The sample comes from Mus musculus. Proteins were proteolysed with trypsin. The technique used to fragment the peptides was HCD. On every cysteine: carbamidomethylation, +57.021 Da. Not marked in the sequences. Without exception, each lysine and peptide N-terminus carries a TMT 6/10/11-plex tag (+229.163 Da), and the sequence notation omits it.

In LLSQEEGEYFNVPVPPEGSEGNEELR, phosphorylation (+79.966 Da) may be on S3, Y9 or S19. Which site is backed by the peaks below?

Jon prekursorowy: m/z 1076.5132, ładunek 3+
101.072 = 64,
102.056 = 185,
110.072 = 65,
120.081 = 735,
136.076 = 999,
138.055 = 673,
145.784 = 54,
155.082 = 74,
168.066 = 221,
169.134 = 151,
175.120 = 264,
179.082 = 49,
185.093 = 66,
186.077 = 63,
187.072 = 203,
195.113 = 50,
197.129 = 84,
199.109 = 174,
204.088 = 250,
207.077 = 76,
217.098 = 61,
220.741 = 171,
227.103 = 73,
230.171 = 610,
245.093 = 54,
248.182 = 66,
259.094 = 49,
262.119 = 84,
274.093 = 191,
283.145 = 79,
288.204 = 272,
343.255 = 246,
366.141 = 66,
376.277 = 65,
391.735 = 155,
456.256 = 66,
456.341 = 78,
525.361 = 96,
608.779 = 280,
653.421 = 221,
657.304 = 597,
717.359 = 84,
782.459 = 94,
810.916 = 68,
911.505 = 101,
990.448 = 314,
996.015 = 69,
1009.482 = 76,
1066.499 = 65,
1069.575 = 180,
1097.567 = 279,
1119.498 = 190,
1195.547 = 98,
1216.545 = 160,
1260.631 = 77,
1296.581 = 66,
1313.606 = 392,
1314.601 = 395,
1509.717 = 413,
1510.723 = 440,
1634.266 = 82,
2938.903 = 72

Placement on S3 fits b6 at 1009.482, b7 at 1066.499 and b8 at 1195.547; placement on Y9 does not. ion(s): y12++ at 657.304, y12 at 1313.606 and y14 at 1509.717 | fits: S3 | does not fit: S19. Modified at S3: LLS(ph)QEEGEYFNVPVPPEGSEGNEELR.

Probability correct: 99%
Matched peaks: {"Q immonium": 101.07, "E immonium": 102.06, "F immonium": 120.08, "Y immonium": 136.08, "int. VP-CO": 169.13, "y1": 175.12, "int. EG": 187.07, "int. PP": 195.11, "int. VP": 197.13, "int. PE-CO": 199.11, "int. PE": 227.10, "whole tag": 230.17, "int. EE": 259.09, "int. FN": 262.12, "y2": 288.20, "b1": 343.26, "b2": 456.34, "b3-H3PO4": 525.36, "y11++": 608.78, "b4-H3PO4": 653.42, "y12++": 657.30, "y6": 717.36, "b5-H3PO4": 782.46, "b6-H3PO4": 911.51, "y9": 990.45, "b6": 1009.48, "b7": 1066.50, "b8-H3PO4": 1097.57, "y10": 1119.50, "b8": 1195.55, "y11": 1216.55, "b9-H3PO4": 1260.63, "y12-NH3": 1296.58, "y12": 1313.61, "y12 isotope": 1314.60, "y14": 1509.72, "y14 isotope": 1510.72}